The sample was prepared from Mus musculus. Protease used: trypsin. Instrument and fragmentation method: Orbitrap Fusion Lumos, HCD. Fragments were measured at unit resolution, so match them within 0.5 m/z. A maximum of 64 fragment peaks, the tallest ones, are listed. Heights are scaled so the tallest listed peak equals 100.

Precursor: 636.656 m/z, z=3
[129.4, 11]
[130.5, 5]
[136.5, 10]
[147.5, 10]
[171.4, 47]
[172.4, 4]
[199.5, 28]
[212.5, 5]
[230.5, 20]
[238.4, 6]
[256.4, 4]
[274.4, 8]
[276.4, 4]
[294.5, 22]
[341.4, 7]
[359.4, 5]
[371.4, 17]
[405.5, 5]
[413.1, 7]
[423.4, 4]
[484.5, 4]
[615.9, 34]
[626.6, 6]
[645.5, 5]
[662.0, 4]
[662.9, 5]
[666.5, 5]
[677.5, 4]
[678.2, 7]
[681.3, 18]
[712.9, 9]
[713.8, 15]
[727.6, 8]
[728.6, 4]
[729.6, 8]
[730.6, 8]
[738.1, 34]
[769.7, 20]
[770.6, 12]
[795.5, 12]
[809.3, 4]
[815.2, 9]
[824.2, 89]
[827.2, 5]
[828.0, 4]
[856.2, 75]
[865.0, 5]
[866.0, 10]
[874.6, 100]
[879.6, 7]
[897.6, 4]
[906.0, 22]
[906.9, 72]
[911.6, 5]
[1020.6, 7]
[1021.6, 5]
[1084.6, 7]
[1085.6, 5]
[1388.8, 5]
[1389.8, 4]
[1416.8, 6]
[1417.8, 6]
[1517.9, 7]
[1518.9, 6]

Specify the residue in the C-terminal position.
That is lysine (K).

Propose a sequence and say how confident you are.
PTGDLALRPGTVSGYEM(ox)K - 0.99

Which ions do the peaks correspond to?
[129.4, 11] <y1-18>
[130.5, 5] <?>
[136.5, 10] <immonium Y>
[147.5, 10] <y1>
[171.4, 47] <a2>
[172.4, 4] <?>
[199.5, 28] <b2>
[212.5, 5] <y3^2+>
[230.5, 20] <?>
[238.4, 6] <b3-18>
[256.4, 4] <b3>
[274.4, 8] <?>
[276.4, 4] <y2-18>
[294.5, 22] <y2>
[341.4, 7] <?>
[359.4, 5] <?>
[371.4, 17] <b4>
[405.5, 5] <y3-18>
[413.1, 7] <b8^2+>
[423.4, 4] <y3>
[484.5, 4] <b5>
[615.9, 34] <?>
[626.6, 6] <?>
[645.5, 5] <?>
[662.0, 4] <b14^2+>
[662.9, 5] <?>
[666.5, 5] <?>
[677.5, 4] <?>
[678.2, 7] <?>
[681.3, 18] <?>
[712.9, 9] <y13^2+>
[713.8, 15] <?>
[727.6, 8] <?>
[728.6, 4] <?>
[729.6, 8] <?>
[730.6, 8] <?>
[738.1, 34] <?>
[769.7, 20] <y14^2+>
[770.6, 12] <?>
[795.5, 12] <?>
[809.3, 4] <?>
[815.2, 9] <?>
[824.2, 89] <?>
[827.2, 5] <y15^2+>
[828.0, 4] <?>
[856.2, 75] <?>
[865.0, 5] <?>
[866.0, 10] <?>
[874.6, 100] <?>
[879.6, 7] <?>
[897.6, 4] <?>
[906.0, 22] <y17^2+>
[906.9, 72] <?>
[911.6, 5] <?>
[1020.6, 7] <?>
[1021.6, 5] <?>
[1084.6, 7] <y10>
[1085.6, 5] <y10 13C>
[1388.8, 5] <?>
[1389.8, 4] <?>
[1416.8, 6] <?>
[1417.8, 6] <?>
[1517.9, 7] <?>
[1518.9, 6] <?>

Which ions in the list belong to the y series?
y1, y2, y3, y10, y13, y14, y15 and y17.

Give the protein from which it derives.
Periaxin (Prx, O55103), residues 101 to 118.

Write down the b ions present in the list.
b2, b3, b4, b5, b8 and b14.